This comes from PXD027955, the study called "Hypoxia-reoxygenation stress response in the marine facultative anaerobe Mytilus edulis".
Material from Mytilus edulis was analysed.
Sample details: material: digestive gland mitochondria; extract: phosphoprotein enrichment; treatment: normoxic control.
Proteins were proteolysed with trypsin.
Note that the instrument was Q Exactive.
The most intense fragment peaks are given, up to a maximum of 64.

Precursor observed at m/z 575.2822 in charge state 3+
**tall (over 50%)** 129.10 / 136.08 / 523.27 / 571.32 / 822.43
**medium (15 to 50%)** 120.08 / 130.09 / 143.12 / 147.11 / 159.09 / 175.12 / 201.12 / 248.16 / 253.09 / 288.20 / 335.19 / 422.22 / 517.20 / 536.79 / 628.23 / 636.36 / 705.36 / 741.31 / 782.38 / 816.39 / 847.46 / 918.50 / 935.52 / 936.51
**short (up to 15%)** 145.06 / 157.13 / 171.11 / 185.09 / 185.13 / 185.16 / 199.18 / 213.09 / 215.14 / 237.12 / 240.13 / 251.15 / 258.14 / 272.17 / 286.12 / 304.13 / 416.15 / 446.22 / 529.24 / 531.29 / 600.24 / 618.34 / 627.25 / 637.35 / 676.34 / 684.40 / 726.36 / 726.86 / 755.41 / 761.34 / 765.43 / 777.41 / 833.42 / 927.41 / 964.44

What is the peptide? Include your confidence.
1. GSQTYDHIWITSSTK (prob. 99%)

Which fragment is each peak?
- y1-H2O, 129.10
- y1-NH3, 130.09
- immonium Y, 136.08
- b2, 145.06
- y1, 147.11
- immonium W, 159.09
- IT internal, 215.14
- y2, 248.16
- HI internal, 251.15
- DH internal, 253.09
- y3, 335.19
- YDH internal, 416.15
- y4, 422.22
- TYDH internal, 517.20
- y5, 523.27
- YDHI internal, 529.24
- y9++, 536.79
- y6, 636.36
- y12++, 726.36
- y12++ 13C, 726.86
- y7, 822.43
- y8, 935.52

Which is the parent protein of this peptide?
Uncharacterized protein (MEDL_10751, A0A8S3QKQ5), residues 216 to 230.

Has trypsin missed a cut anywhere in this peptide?
No.

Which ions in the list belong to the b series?
b2.